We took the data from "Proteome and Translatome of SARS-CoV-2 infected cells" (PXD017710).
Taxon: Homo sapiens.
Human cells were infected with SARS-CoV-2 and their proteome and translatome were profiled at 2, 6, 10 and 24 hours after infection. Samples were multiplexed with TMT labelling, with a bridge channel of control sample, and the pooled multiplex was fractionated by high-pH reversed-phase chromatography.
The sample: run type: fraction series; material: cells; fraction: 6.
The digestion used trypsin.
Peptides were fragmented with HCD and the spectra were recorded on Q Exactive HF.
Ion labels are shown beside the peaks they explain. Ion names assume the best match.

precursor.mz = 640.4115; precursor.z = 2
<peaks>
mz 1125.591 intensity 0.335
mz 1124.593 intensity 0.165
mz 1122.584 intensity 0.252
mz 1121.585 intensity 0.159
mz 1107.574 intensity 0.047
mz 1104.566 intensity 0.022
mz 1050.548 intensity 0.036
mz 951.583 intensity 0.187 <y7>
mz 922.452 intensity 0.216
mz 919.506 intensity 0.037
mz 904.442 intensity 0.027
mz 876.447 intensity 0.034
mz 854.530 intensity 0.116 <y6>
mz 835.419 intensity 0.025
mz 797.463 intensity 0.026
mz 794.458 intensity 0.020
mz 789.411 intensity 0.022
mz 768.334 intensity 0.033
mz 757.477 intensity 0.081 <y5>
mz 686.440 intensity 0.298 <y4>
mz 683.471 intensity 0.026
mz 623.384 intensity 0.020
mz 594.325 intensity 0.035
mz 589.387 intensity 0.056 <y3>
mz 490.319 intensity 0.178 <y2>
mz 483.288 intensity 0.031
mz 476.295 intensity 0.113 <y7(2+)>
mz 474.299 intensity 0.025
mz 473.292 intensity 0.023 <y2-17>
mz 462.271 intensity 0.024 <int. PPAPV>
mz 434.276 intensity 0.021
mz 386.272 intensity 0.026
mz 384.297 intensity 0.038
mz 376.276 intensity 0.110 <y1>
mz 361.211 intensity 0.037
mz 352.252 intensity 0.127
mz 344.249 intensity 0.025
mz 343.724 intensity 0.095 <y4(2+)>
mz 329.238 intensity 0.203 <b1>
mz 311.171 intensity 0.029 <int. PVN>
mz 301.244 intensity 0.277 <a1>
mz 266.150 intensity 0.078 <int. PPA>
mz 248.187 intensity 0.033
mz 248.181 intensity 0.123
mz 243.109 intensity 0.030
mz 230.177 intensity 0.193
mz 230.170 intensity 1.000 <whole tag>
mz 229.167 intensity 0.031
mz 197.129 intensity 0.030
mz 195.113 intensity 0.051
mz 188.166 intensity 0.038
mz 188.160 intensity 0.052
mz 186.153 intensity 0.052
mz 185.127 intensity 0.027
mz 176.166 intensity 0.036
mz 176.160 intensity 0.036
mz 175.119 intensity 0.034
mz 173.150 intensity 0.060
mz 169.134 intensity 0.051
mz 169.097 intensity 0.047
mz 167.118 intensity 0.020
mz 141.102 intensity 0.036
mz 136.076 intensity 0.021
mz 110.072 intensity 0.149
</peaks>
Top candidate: (+229.16)-VPPAPVNK(+229.16)
Assignment confidence: high
Modifications: a TMT 6/10/11-plex tag on the N-terminus and a TMT 6/10/11-plex tag on K8
Formula: C54[13C]8H104N12[15N]2O14
Calculated monoisotopic mass: 1278.8066 Da
Precursor error: +1.5 ppm
Intensity explained: 49%
Backbone bonds with an ion: 7 of 7
From protein: Coiled-coil and C2 domain-containing protein 1A (CC2D1A, Q6P1N0)
Protein positions: 548-555
Protein's organism: Homo sapiens
Neutral mass: 1278.808 Da
Stretches of unproven order: none